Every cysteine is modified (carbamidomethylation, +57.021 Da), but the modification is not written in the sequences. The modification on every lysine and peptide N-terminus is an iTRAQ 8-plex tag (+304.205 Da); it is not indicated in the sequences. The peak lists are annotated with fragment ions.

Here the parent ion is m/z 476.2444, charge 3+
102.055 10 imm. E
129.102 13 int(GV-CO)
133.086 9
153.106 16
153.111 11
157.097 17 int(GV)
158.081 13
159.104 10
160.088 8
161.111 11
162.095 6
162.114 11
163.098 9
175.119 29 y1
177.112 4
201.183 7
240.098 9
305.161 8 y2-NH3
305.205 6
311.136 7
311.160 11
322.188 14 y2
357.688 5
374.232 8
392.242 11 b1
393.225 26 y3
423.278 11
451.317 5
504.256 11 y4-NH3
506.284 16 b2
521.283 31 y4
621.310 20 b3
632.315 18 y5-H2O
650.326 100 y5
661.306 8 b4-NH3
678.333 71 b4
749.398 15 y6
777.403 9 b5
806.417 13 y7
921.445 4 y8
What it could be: {"SNDGVEQAFR": "near certain, 99%"}
PTMs: only the fixed ones
Formula: C53[13C]7H95N18[15N]O21
Calculated monoisotopic mass: 1425.7155 Da
Share of listed intensity explained: 72%
Bonds covered: 9 of 9
Residues whose order the peaks leave open: none

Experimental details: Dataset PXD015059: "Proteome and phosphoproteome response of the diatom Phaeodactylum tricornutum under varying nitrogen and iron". Taxonomy: Phaeodactylum tricornutum. Sample details: material: cells; fraction: fraction 4. Mass spectrometer used: LTQ Orbitrap Velos.